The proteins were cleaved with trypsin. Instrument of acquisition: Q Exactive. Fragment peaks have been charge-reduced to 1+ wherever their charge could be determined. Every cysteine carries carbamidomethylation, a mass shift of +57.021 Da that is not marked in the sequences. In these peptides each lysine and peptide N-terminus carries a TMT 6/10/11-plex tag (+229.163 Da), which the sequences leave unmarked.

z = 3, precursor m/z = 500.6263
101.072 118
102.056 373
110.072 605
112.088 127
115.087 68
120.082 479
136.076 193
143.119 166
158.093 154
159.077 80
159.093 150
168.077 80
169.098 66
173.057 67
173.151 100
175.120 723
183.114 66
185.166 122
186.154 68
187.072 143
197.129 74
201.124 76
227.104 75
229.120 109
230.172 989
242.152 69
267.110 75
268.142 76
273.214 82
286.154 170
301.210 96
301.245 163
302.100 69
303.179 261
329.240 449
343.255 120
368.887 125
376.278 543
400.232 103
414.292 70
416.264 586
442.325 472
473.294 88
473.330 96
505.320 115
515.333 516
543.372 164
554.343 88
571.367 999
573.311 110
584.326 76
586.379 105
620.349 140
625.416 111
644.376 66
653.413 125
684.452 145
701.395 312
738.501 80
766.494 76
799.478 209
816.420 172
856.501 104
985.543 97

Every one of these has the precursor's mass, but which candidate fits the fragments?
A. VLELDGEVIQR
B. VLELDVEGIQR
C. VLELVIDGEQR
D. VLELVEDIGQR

A (VLELDGEVIQR). The b and y ions that match come to 14 for A, 10 for B, 7 for C and 7 for D.

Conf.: 99%
Assigned peaks:
* 101.072 = imm(Q)
* 102.056 = imm(E)
* 112.088 = imm(R-NH3)
* 158.093 = y1-NH3
* 159.077 = internal-GE-CO
* 173.057 = internal-DG
* 175.120 = y1
* 187.072 = internal-GE
* 201.124 = internal-LD-CO
* 229.120 = internal-LD
* 230.172 = cleaved tag
* 242.152 = internal-IQ
* 286.154 = y2-NH3
* 301.245 = a1
* 302.100 = internal-DGE
* 303.179 = y2
* 329.240 = b1
* 416.264 = y3
* 442.325 = b2
* 515.333 = y4
* 543.372 = a3
* 571.367 = b3
* 644.376 = y5
* 684.452 = b4
* 701.395 = y6
* 799.478 = b5
* 816.420 = y7
* 856.501 = b6
* 985.543 = b7